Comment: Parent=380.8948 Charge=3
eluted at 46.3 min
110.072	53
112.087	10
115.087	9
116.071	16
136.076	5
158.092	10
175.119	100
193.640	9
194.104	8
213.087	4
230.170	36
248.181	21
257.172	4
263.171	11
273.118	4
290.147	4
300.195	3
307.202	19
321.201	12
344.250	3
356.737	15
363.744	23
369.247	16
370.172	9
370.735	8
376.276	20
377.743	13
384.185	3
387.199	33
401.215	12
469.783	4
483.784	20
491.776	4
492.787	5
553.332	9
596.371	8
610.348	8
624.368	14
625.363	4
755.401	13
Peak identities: y1 +R 175.119 | y2 +D 290.147 | y3 +P 387.199 | y3++ 194.104 | y7 755.401 | b1++ +(tmt)-R 193.640 | b4++ +SPA 321.201 | b5++ +L 377.743 | b7++ +PD 483.784 | y1-NH3 158.092 | y2-NH3 273.118 | y3-NH3 370.172 | b3-NH3 553.332 | b4-NH3 624.368 | internal PD 213.087 | imm R-NH3 112.087 | whole tag 230.170
Sequences that fit:
- (tmt)-RSPALPDR (75%)
- something else (25%)
Neutral mass: 1139.663 Da

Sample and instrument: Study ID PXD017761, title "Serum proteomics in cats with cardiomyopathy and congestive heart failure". Biological source: Felis catus. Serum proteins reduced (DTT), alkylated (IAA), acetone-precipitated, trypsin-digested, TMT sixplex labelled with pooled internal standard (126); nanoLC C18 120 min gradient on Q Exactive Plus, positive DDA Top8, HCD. Proteins were cut into peptides with trypsin.